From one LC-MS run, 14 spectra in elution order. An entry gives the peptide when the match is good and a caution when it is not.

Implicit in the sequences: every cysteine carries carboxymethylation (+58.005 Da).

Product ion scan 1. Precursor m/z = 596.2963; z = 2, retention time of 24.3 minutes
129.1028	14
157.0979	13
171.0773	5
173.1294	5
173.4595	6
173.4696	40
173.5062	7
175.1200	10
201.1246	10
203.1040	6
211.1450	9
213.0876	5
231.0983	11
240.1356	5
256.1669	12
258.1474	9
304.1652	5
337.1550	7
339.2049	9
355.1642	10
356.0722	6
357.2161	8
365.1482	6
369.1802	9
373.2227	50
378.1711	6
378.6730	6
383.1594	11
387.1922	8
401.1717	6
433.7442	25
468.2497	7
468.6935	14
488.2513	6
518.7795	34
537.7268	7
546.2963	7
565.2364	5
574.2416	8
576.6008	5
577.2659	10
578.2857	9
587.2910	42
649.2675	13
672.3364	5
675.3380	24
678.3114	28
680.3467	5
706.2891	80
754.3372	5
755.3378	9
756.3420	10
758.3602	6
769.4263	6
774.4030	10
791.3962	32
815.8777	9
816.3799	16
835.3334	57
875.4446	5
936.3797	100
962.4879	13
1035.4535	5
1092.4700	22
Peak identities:
175.1200 y1
213.0876 b2-NH3
304.1652 y2
401.1717 b4-NH3
546.2963 y4
587.2910 prec-H2O++
675.3380 y5
774.4030 y6
875.4446 y7
962.4879 y8
Top hit: QTSTVELEER (confidence 0.90)
Probably mixed in: VGVTEGCDPTR, charge 2, m/z 596.27; its peaks: b2 157.0979, b3 256.1669, b4 357.2161, y3 373.2227, y4 488.2513, y5 649.2675, y6 706.2891, y7 835.3334, y8 936.3797, y9 1035.4535, y10 1092.4700

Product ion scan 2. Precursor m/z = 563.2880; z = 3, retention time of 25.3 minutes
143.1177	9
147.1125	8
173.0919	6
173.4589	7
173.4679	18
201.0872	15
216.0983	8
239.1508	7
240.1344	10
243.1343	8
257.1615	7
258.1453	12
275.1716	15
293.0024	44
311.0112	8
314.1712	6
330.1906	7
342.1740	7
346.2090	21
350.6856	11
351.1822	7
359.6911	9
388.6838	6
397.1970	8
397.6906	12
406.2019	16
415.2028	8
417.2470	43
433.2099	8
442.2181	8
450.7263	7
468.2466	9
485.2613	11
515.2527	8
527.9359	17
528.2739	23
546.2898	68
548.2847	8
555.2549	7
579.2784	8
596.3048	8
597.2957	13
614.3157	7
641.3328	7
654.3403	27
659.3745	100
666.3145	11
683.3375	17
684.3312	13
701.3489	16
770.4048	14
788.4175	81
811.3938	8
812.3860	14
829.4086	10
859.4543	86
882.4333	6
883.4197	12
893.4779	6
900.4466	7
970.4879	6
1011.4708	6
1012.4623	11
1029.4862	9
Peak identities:
147.1125 y1
173.0919 int AE-CO
201.0872 int AE
216.0983 int SQ
239.1508 b2-H2O
240.1344 b2-NH3
243.1343 int EL
257.1615 b2
258.1453 y2-NH3
275.1716 y2
314.1712 int AEL
330.1906 y6++
342.1740 b6-H2O++
346.2090 y3
351.1822 b6++
406.2019 b7-H2O++
415.2028 b7++
417.2470 y4
450.7263 b8++
468.2466 b4-NH3
515.2527 b9++
528.2739 y5-H2O
546.2898 y5
596.3048 b5-H2O
597.2957 b5-NH3
614.3157 b5
659.3745 y6
683.3375 b6-H2O
701.3489 b6
770.4048 y7-H2O
788.4175 y7
811.3938 b7-H2O
812.3860 b7-NH3
829.4086 b7
859.4543 y8
882.4333 b8-H2O
883.4197 b8-NH3
900.4466 b8
970.4879 y9-NH3
1011.4708 b9-H2O
1012.4623 b9-NH3
1029.4862 b9
Top hit: QKLDESQAELEAAQK (confidence 0.99)

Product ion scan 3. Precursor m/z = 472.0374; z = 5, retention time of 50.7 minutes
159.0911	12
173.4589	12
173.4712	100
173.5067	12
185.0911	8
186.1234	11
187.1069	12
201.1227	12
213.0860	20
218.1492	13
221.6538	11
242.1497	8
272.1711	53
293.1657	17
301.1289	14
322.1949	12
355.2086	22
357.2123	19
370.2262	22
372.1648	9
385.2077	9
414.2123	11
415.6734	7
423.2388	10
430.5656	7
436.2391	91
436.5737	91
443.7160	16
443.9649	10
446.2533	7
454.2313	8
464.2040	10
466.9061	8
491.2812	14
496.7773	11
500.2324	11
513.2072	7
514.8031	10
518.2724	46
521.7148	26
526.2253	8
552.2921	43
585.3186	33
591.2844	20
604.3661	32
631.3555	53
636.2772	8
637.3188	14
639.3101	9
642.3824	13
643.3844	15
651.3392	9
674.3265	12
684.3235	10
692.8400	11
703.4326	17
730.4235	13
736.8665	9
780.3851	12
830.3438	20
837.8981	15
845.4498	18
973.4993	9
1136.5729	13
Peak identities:
201.1227 y2-NH3
218.1492 y2
293.1657 b5++
355.2086 y3
357.2123 b3
372.1648 int YHA
414.2123 int LYH
518.2724 y4
585.3186 b5
591.2844 y15+++
631.3555 y5
636.2772 int PDSAQH
637.3188 y10++
692.8400 y11-NH3++
730.4235 y6
736.8665 y12++
780.3851 y13++
837.8981 y14++
845.4498 y7
1136.5729 y9
Top hit: IKDIDPDSAQHYQDVLYHAK (confidence 0.99)

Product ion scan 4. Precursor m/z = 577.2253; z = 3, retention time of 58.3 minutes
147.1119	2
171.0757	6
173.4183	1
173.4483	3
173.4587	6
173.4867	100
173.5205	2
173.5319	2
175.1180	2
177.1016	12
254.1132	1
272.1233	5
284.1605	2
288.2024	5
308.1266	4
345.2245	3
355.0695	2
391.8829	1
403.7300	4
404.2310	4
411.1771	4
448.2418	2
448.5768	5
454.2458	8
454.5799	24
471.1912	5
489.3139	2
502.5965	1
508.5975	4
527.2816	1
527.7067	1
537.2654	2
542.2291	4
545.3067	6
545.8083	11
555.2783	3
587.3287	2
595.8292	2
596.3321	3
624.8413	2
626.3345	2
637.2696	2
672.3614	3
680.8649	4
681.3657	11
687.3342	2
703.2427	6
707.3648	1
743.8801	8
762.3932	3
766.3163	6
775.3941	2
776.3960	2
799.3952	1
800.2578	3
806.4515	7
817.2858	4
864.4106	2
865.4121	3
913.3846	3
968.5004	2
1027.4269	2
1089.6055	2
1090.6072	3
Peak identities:
147.1119 y1
308.1266 y2
411.1771 b3
471.1912 y3
542.2291 y4
637.2696 b5
703.2427 y5
766.3163 b6
800.2578 y6-NH3
817.2858 y6
913.3846 b7
1027.4269 b8
Top hit: SWHPEEFNCAYCK (confidence 0.90)

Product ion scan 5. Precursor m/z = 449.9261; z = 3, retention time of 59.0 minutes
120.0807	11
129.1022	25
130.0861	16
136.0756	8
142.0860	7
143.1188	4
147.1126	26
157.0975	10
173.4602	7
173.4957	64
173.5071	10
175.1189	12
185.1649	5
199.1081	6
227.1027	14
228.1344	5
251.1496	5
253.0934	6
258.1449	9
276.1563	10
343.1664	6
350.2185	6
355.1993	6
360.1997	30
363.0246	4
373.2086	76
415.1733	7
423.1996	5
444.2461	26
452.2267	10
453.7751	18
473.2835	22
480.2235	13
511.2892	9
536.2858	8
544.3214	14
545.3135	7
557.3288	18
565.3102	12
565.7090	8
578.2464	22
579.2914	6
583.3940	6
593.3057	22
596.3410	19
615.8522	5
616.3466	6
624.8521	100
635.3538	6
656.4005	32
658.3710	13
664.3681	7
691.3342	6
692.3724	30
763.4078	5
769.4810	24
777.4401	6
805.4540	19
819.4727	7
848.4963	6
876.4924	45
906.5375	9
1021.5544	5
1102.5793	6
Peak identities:
129.1022 a2
130.0861 y1-NH3
147.1126 y1
157.0975 b2
199.1081 int PE-CO
227.1027 int PE
228.1344 int GGL
251.1496 int HL
253.0934 int DH
258.1449 y2-H2O
276.1563 y2
350.2185 int HLV
355.1993 y3-H2O
373.2086 y3
423.1996 int GLDH
444.2461 y4
453.7751 y8++
511.2892 y9++
557.3288 y5
579.2914 b6
596.3410 y11++
615.8522 y12-H2O++
616.3466 y12-NH3++
624.8521 y12++
656.4005 y6
692.3724 b7
769.4810 y7
906.5375 y8
Top hit: VGGLDHLVLAPEK (confidence 0.99)

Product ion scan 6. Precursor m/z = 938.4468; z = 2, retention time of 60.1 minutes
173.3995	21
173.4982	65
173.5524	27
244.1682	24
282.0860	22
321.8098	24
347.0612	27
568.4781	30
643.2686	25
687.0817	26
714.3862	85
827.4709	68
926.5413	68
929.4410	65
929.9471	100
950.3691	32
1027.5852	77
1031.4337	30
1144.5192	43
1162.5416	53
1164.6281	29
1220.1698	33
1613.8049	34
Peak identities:
714.3862 y6
827.4709 y7
926.5413 y8
929.4410 prec-H2O++
929.9471 prec-NH3++
950.3691 b8
1027.5852 y9
1031.4337 b9-H2O
1144.5192 b10-H2O
1162.5416 b10
1164.6281 y10
1613.8049 y14
Top hit: TCAYTNHTVLPEALER (confidence 0.90)

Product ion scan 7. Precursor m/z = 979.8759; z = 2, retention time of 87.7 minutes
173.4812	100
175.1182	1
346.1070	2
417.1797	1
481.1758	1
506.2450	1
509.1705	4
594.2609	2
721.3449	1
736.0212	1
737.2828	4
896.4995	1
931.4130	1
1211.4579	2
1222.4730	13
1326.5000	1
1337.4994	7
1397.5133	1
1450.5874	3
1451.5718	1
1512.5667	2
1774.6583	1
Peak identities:
175.1182 y1
346.1070 b3
481.1758 a4
506.2450 y4
509.1705 b4
737.2828 b6
1222.4730 y10
1337.4994 y11
1450.5874 y12
1774.6583 y14
Top hit: SPCYIDPDCDLDVACR (confidence 0.90)

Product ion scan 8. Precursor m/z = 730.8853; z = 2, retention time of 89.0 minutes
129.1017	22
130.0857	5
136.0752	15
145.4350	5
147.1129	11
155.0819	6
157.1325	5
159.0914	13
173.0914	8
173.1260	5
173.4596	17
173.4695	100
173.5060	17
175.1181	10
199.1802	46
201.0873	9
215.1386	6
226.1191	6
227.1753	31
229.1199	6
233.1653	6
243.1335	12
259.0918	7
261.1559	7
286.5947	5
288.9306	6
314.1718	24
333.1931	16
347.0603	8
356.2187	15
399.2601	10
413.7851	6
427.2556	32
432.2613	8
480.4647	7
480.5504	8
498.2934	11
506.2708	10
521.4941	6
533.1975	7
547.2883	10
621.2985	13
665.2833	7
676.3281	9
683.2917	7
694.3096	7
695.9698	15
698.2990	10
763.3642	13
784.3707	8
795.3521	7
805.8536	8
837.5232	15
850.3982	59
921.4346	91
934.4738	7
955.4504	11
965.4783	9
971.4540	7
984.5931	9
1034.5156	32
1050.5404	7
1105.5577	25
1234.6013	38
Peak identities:
129.1017 y1-H2O
130.0857 y1-NH3
147.1129 y1
159.0914 imm. W
173.0914 int EA-CO
199.1802 a2
201.0873 int EA
215.1386 int LE-CO
227.1753 b2
243.1335 int LE
314.1718 int LEA
333.1931 y2
356.2187 b3
399.2601 a4
427.2556 b4
432.2613 y3
547.2883 y4
676.3281 y5
763.3642 y6
850.3982 y7
921.4346 y8
1034.5156 y9
1105.5577 y10
1234.6013 y11
Top hit: ILEALASSEDVWK (confidence 0.99)

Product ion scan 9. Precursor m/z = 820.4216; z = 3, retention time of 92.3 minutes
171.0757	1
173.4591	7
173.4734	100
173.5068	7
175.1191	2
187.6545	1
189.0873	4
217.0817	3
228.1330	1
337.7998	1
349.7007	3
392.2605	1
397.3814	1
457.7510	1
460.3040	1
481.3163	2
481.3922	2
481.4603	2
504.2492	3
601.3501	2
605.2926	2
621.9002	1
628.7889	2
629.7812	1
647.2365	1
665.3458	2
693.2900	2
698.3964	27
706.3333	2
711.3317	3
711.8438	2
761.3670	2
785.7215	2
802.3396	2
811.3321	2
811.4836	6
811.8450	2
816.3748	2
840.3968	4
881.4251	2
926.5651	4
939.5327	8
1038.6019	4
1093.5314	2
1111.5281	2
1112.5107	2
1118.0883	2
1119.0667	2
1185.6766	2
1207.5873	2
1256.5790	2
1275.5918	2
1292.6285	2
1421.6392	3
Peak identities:
175.1191 y1
349.7007 y6++
601.3501 y5
628.7889 b11-H2O++
698.3964 y6
711.3317 b12++
811.4836 y7
816.3748 b14-NH3++
840.3968 b7
881.4251 b15++
939.5327 y8
1038.6019 y9
1111.5281 b10
1185.6766 y10
1256.5790 b11-H2O
1421.6392 b12
Top hit: EQLHFGQPSSYFVQLPQAVQR (confidence 0.90)

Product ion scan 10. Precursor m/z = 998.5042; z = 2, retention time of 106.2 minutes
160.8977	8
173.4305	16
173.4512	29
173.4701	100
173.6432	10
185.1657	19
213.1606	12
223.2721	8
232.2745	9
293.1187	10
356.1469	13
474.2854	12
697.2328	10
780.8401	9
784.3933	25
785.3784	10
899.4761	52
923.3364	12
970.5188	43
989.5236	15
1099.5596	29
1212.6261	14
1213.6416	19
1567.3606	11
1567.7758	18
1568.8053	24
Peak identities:
185.1657 a2
213.1606 b2
356.1469 int PEE
474.2854 y3
784.3933 y13++
899.4761 y7
970.5188 y8
1099.5596 y9
1212.6261 y10
1567.7758 y13
Top hit: VITDPEELEAPNVDWLR (confidence 0.90)

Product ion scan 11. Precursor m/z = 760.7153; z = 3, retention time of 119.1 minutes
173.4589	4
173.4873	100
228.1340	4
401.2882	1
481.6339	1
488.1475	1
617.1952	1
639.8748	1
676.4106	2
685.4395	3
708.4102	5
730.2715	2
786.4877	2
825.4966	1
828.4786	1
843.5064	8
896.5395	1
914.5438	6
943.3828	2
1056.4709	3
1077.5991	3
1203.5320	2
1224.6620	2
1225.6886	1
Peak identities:
228.1340 b2
401.2882 y3
488.1475 int PNCD
685.4395 y6
730.2715 int PNCDEI
786.4877 y7
825.4966 y8-H2O
843.5064 y8
896.5395 y9-H2O
914.5438 y9
943.3828 b8
1056.4709 b9
1077.5991 y10
1203.5320 b10
1224.6620 y11
Top hit: VQVPNCDEIFYAGTGNLLLR (confidence 0.90)

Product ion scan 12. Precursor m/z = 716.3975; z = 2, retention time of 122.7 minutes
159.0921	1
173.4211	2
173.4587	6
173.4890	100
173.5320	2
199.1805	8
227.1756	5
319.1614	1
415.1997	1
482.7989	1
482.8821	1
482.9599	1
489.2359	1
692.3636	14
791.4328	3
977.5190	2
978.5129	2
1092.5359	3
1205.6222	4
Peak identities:
199.1805 a2
227.1756 b2
1092.5359 y8
1205.6222 y9
Top hit: LLLCEEKIREK (confidence 0.60)

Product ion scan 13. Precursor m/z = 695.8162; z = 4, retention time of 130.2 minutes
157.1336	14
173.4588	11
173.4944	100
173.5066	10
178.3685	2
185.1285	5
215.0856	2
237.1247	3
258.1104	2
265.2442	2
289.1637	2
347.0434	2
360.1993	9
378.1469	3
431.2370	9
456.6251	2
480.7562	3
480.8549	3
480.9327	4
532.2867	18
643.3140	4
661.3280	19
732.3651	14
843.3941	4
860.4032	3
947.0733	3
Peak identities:
157.1336 a2
185.1285 b2
258.1104 int GAE
289.1637 y2
360.1993 y3
431.2370 y4
532.2867 y5
643.3140 y6-H2O
661.3280 y6
732.3651 y7
843.3941 y8-NH3
Top hit: AIMTYVSCFYHAFAGAEQAETAANR (confidence 0.90)

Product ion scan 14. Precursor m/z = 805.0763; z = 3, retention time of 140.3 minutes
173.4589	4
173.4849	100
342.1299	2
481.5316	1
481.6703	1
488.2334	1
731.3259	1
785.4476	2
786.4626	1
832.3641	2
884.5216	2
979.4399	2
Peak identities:
488.2334 y4
731.3259 y6
832.3641 y7
979.4399 y8
Top hit: QLGIIQLLDPEDVFTENPDEK (confidence 0.60)

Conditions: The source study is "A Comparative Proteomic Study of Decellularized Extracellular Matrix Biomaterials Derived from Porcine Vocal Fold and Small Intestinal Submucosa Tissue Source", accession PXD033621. The sample comes from Sus scrofa. Sample details: material: vocal fold; treatment: decellularized. Digestion was done with trypsin. MS instrument: Orbitrap Fusion.